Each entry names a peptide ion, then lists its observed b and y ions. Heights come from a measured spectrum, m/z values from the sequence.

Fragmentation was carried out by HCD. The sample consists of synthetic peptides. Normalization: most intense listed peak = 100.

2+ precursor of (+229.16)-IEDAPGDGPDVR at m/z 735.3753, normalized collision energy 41
mz:175.119 int:27 <y1>
mz:274.187 int:100 <y2>
mz:343.254 int:11 <b1>
mz:389.214 int:1 <y3>
mz:472.297 int:9 <b2>
mz:486.267 int:1 <y4>
mz:543.289 int:36 <y5>
mz:587.324 int:43 <b3>
mz:658.361 int:12 <b4>
mz:812.390 int:3 <y8>
mz:883.427 int:7 <y9>
mz:927.462 int:6 <b7>
mz:984.484 int:2 <b8>
mz:1196.563 int:1 <b10>

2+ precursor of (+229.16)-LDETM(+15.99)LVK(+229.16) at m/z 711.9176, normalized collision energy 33
mz:343.254 int:52 <b1>
mz:376.276 int:99 <y1>
mz:458.281 int:100 <b2>
mz:475.344 int:32 <y2>
mz:587.324 int:37 <b3>
mz:588.428 int:20 <y3>
mz:688.371 int:24 <b4>
mz:735.464 int:8 <y4>
mz:835.407 int:9 <b5>
mz:836.511 int:9 <y5>
mz:948.491 int:13 <b6>
mz:965.554 int:14 <y6>
mz:1047.559 int:9 <b7>
mz:1080.581 int:13 <y7>

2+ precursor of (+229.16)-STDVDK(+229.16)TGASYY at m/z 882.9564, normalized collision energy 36
mz:317.202 int:20 <b1>
mz:345.145 int:4 <y2>
mz:418.250 int:8 <b2>
mz:533.277 int:89 <b3>
mz:552.819 int:13 <b6++>
mz:603.343 int:10 <b7++>
mz:631.853 int:30 <b8++>
mz:632.345 int:23 <b4>
mz:667.372 int:38 <b9++>
mz:710.888 int:43 <b10++>
mz:747.372 int:100 <b5>
mz:792.419 int:24 <b11++>
mz:1018.541 int:50 <y7>
mz:1133.568 int:15 <y8>
mz:1232.636 int:20 <y9>
mz:1262.699 int:3 <b8>
mz:1347.663 int:8 <y10>
mz:1448.711 int:7 <y11>

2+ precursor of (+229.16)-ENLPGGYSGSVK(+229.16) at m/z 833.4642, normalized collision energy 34
mz:359.213 int:29 <b1>
mz:376.276 int:42 <y1>
mz:473.256 int:75 <b2>
mz:475.344 int:10 <y2>
mz:540.798 int:12 <y9++>
mz:562.376 int:6 <y3>
mz:586.340 int:100 <b3>
mz:619.398 int:14 <y4>
mz:683.393 int:5 <b4>
mz:706.430 int:18 <y5>
mz:740.414 int:4 <b5>
mz:797.435 int:8 <b6>
mz:869.493 int:6 <y6>
mz:926.514 int:8 <y7>
mz:960.499 int:7 <b7>
mz:983.536 int:10 <y8>
mz:1047.531 int:3 <b8>
mz:1080.589 int:93 <y9>
mz:1104.552 int:2 <b9>
mz:1191.584 int:4 <b10>
mz:1193.673 int:7 <y10>
mz:1290.653 int:5 <b11>
mz:1307.716 int:6 <y11>

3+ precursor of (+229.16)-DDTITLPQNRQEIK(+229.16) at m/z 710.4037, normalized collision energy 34
mz:345.197 int:40 <b1>
mz:373.734 int:2 <y4++>
mz:376.276 int:59 <y1>
mz:451.785 int:8 <y5++>
mz:460.224 int:100 <b2>
mz:489.360 int:44 <y2>
mz:508.806 int:5 <y6++>
mz:561.272 int:29 <b3>
mz:572.835 int:1 <y7++>
mz:618.402 int:18 <y3>
mz:621.362 int:44 <y8++>
mz:674.356 int:29 <b4>
mz:677.904 int:19 <y9++>
mz:692.375 int:23 <b10++>
mz:728.428 int:27 <y10++>
mz:746.461 int:22 <y4>
mz:756.404 int:6 <b11++>
mz:775.404 int:38 <b5>
mz:784.970 int:13 <y11++>
mz:820.926 int:23 <b12++>
mz:835.494 int:50 <y12++>
mz:877.468 int:7 <b13++>
mz:888.488 int:31 <b6>
mz:893.007 int:22 <y13++>
mz:985.540 int:2 <b7>
mz:1113.599 int:2 <b8>
mz:1241.716 int:7 <y8>

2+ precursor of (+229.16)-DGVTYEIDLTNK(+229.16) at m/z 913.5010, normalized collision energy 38
mz:345.197 int:78 <b1>
mz:376.276 int:82 <y1>
mz:402.219 int:82 <b2>
mz:490.319 int:60 <y2>
mz:501.287 int:100 <b3>
mz:591.366 int:55 <y3>
mz:602.335 int:75 <b4>
mz:704.450 int:92 <y4>
mz:765.398 int:38 <b5>
mz:819.477 int:48 <y5>
mz:894.441 int:87 <b6>
mz:932.561 int:34 <y6>
mz:1007.525 int:26 <b7>
mz:1061.604 int:17 <y7>
mz:1122.552 int:81 <b8>
mz:1224.667 int:13 <y8>
mz:1235.636 int:12 <b9>
mz:1325.715 int:19 <y9>
mz:1336.683 int:9 <b10>
mz:1450.726 int:4 <b11>
mz:1481.805 int:8 <y11>

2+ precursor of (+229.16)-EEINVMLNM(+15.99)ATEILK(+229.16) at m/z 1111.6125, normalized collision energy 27
mz:359.213 int:12 <b1>
mz:376.276 int:100 <y1>
mz:488.255 int:30 <b2>
mz:489.360 int:24 <y2>
mz:601.339 int:33 <b3>
mz:602.444 int:27 <y3>
mz:715.382 int:21 <b4>
mz:731.486 int:15 <y4>
mz:814.451 int:48 <b5>
mz:832.534 int:12 <y5>
mz:903.571 int:9 <y6>
mz:945.491 int:33 <b6>
mz:1050.607 int:9 <y7>
mz:1058.575 int:45 <b7>
mz:1164.650 int:21 <y8>
mz:1172.618 int:12 <b8>
mz:1277.734 int:9 <y9>
mz:1408.774 int:18 <y10>
mz:1621.885 int:12 <y12>

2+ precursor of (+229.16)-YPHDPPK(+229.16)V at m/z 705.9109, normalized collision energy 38
mz:335.228 int:2 <y4++>
mz:393.234 int:39 <b1>
mz:461.271 int:2 <y6++>
mz:475.344 int:5 <y2>
mz:490.286 int:2 <b2>
mz:509.798 int:4 <y7++>
mz:572.397 int:16 <y3>
mz:627.345 int:5 <b3>
mz:647.371 int:1 <b7++>
mz:669.450 int:100 <y4>
mz:742.372 int:42 <b4>
mz:784.477 int:4 <y5>
mz:921.536 int:1 <y6>
mz:1018.588 int:7 <y7>

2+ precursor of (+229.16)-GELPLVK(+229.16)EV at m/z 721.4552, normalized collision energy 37
mz:287.192 int:14 <b1>
mz:416.234 int:100 <b2>
mz:457.300 int:2 <y6++>
mz:529.318 int:78 <b3>
mz:598.394 int:34 <b7++>
mz:604.387 int:44 <y3>
mz:626.371 int:12 <b4>
mz:662.916 int:39 <b8++>
mz:703.455 int:22 <y4>
mz:739.455 int:36 <b5>
mz:816.539 int:7 <y5>
mz:838.524 int:28 <b6>
mz:913.592 int:67 <y6>
mz:1026.676 int:14 <y7>
mz:1155.719 int:3 <y8>

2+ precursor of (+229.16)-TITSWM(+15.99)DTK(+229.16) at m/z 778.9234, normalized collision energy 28
mz:331.218 int:36 <b1>
mz:376.276 int:20 <y1>
mz:444.302 int:38 <b2>
mz:477.323 int:100 <y2>
mz:545.350 int:21 <b3>
mz:592.350 int:11 <y3>
mz:632.382 int:16 <b4>
mz:739.386 int:8 <y4>
mz:818.461 int:13 <b5>
mz:925.465 int:5 <y5>
mz:965.496 int:2 <b6>
mz:1012.497 int:7 <y6>
mz:1080.523 int:17 <b7>
mz:1113.545 int:9 <y7>
mz:1226.629 int:4 <y8>

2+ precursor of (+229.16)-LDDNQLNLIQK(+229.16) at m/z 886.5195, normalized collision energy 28
mz:343.254 int:25 <b1>
mz:376.276 int:59 <y1>
mz:458.281 int:46 <b2>
mz:504.334 int:70 <y2>
mz:573.308 int:100 <b3>
mz:617.418 int:32 <y3>
mz:687.351 int:12 <b4>
mz:730.502 int:15 <y4>
mz:815.410 int:27 <b5>
mz:844.545 int:29 <y5>
mz:928.494 int:26 <b6>
mz:957.629 int:22 <y6>
mz:1042.537 int:19 <b7>
mz:1085.688 int:6 <y7>
mz:1155.621 int:24 <b8>
mz:1199.731 int:49 <y8>
mz:1268.705 int:23 <b9>
mz:1314.758 int:20 <y9>
mz:1396.763 int:13 <b10>
mz:1429.785 int:13 <y10>

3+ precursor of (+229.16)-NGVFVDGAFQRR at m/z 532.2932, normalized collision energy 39
mz:175.119 int:87 <y1>
mz:303.677 int:3 <y4++>
mz:331.220 int:6 <y2>
mz:344.213 int:17 <b1>
mz:367.706 int:88 <y6++>
mz:401.235 int:67 <b2>
mz:425.220 int:14 <y7++>
mz:459.279 int:5 <y3>
mz:500.303 int:100 <b3>
mz:606.347 int:3 <y4>
mz:626.333 int:5 <y11++>
mz:647.371 int:48 <b4>
mz:677.384 int:4 <y5>
mz:710.880 int:4 <b11++>
mz:734.406 int:9 <y6>
mz:746.440 int:5 <b5>
mz:849.433 int:4 <y7>
mz:861.467 int:14 <b6>
mz:918.488 int:5 <b7>
mz:989.525 int:8 <b8>
mz:1095.569 int:4 <y9>

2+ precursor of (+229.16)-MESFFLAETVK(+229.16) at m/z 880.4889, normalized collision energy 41
mz:361.211 int:61 <b1>
mz:376.276 int:100 <y1>
mz:475.344 int:34 <y2>
mz:490.253 int:86 <b2>
mz:576.392 int:41 <y3>
mz:577.285 int:84 <b3>
mz:705.434 int:22 <y4>
mz:724.354 int:90 <b4>
mz:776.472 int:30 <y5>
mz:871.422 int:92 <b5>
mz:889.556 int:15 <y6>
mz:984.506 int:44 <b6>
mz:1036.624 int:9 <y7>
mz:1055.543 int:24 <b7>
mz:1183.692 int:3 <y8>
mz:1184.586 int:15 <b8>
mz:1270.724 int:3 <y9>
mz:1285.634 int:5 <b9>
mz:1399.767 int:2 <y10>

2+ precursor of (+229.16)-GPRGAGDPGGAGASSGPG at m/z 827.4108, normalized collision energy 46
mz:173.092 int:100 <y2>
mz:230.114 int:26 <y3>
mz:287.192 int:10 <b1>
mz:317.146 int:2 <y4>
mz:384.244 int:1 <b2>
mz:497.767 int:4 <b9++>
mz:526.278 int:16 <b10++>
mz:540.346 int:6 <b3>
mz:561.796 int:10 <b11++>
mz:590.307 int:20 <b12++>
mz:625.826 int:4 <b13++>
mz:668.404 int:1 <b5>
mz:684.319 int:6 <y17++>
mz:725.426 int:8 <b6>
mz:840.453 int:82 <b7>
mz:994.527 int:2 <b9>
mz:1051.548 int:4 <b10>
mz:1179.607 int:2 <b12>